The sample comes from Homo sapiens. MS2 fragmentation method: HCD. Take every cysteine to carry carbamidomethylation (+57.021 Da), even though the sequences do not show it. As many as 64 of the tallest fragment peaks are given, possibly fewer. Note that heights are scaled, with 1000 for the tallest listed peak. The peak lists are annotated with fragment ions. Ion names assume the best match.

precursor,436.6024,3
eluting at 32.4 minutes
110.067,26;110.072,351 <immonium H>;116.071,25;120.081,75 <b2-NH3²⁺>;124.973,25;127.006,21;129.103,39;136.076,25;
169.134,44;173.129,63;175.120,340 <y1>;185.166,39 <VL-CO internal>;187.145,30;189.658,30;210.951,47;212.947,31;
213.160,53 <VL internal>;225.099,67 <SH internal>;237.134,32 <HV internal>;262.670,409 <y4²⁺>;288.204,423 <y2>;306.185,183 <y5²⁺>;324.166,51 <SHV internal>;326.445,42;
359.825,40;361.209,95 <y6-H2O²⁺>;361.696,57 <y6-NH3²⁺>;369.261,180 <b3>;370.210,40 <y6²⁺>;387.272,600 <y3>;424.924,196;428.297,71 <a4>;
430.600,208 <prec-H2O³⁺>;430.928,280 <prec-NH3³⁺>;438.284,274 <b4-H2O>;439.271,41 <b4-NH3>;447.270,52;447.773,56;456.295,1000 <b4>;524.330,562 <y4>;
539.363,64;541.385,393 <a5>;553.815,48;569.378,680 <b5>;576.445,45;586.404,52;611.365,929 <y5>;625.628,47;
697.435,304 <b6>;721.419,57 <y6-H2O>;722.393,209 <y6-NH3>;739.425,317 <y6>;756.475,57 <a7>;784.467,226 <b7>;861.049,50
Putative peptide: RVLSIQSHVIR
Confidence: 99%
PTMs: none
Molecular formula: C57H102N20O15
Mass error: +1.5 ppm
Cleavages seen: 8 of 10
Observed mass: 1306.785 Da
Stretches of unproven order: R1-L3